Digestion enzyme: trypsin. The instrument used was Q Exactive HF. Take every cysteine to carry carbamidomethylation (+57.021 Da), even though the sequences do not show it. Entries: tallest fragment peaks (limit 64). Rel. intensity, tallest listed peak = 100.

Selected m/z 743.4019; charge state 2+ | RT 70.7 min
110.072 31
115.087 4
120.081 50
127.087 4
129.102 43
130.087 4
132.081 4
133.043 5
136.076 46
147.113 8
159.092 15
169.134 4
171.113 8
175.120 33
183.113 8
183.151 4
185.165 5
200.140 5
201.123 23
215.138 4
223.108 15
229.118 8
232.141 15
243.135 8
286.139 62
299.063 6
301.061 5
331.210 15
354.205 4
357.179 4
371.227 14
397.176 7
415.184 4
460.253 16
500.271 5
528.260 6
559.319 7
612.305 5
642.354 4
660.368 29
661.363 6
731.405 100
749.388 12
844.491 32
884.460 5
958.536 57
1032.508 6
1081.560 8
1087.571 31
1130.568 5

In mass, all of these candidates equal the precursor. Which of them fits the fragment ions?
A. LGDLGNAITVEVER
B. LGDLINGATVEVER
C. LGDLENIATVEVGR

C.

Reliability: very strong
Explained peaks: y7 731.405 | b3 286.139 | y9 958.536 | y1 175.120 | y8 844.491 | y10 1087.571 | y6 660.368 | internal TV 201.123 | y4 460.253 | y2 232.141 | y3 331.210 | b2 171.113 | internal DL 229.118 | internal LE 243.135 | internal TV-H2O 183.113 | y5 559.319 | b5 528.260 | a5 500.271 | internal GDLE 415.184 | y6-H2O 642.354 | internal LE-CO 215.138 | internal LEN 357.179